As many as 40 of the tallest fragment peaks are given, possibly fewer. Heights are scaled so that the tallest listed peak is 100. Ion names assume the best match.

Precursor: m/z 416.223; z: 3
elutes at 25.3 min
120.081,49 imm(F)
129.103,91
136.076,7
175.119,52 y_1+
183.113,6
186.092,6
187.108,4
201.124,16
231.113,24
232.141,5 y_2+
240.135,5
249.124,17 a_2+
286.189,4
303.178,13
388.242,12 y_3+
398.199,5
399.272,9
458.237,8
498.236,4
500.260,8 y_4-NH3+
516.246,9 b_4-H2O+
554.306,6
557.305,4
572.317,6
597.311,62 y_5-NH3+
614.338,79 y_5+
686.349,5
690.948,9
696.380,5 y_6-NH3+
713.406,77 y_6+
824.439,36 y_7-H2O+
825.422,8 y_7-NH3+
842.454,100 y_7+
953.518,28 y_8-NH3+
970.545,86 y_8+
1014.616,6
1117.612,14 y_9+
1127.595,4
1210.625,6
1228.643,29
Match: EFKEVPERGR - 0.99
Molecular formula: C54H87N17O17 | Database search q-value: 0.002 | Protein: Interferon regulatory factor 9 (IRF9, Q00978) | Residues: 93-102 | Measured neutral mass: 1245.647 Da | Order taken from the database: P6-E7

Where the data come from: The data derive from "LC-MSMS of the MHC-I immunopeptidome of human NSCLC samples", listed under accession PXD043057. The sample material stems from Homo sapiens. Prep note: protease digestion skipped. Measurements were performed with orbitrap as the instrument.